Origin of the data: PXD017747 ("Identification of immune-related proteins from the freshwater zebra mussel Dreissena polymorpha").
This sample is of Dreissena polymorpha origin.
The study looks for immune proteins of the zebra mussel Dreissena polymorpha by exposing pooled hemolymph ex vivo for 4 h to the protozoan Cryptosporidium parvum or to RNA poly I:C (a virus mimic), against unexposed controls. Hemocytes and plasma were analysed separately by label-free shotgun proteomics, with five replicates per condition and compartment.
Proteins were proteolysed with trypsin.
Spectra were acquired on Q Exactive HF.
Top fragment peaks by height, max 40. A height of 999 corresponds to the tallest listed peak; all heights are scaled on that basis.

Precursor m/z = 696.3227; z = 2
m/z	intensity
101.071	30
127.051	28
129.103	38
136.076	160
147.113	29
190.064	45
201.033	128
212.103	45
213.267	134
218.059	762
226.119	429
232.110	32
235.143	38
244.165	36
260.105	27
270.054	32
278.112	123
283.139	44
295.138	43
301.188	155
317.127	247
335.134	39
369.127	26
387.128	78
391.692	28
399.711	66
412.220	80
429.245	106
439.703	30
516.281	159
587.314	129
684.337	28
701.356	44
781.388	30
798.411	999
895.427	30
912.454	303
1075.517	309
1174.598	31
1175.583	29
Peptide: GC[+57.0215]VYNPNASQGPK
P(correct): 99%
Modified residues: carbamidomethylation on C2; Error: +0.6 ppm; Intensity explained: 79%; Bond coverage: 11 of 12; Source protein: Maltase (DPMN_083432, A0A9D3Y8W0); Taxon: Dreissena polymorpha; Measured neutral mass: 1390.631 Da; Order not shown by the fragments: G1-C2
Peak labels: 101.071 = Imm-Q; 129.103 = y1-H2O; 136.076 = Imm-Y; 147.113 = y1; 190.064 = a2; 212.103 = int. NP; 218.059 = b2; 232.110 = int. C[+57.0215]V-CO; 244.165 = y2; 260.105 = int. C[+57.0215]V; 278.112 = int. YN; 283.139 = int. PNA; 301.188 = y3; 317.127 = b3; 399.711 = y8++; 412.220 = y4-NH3; 429.245 = y4; 516.281 = y5; 587.314 = y6; 684.337 = y7-NH3; 701.356 = y7; 781.388 = y8-NH3; 798.411 = y8; 895.427 = y9-NH3; 912.454 = y9; 1075.517 = y10; 1174.598 = y11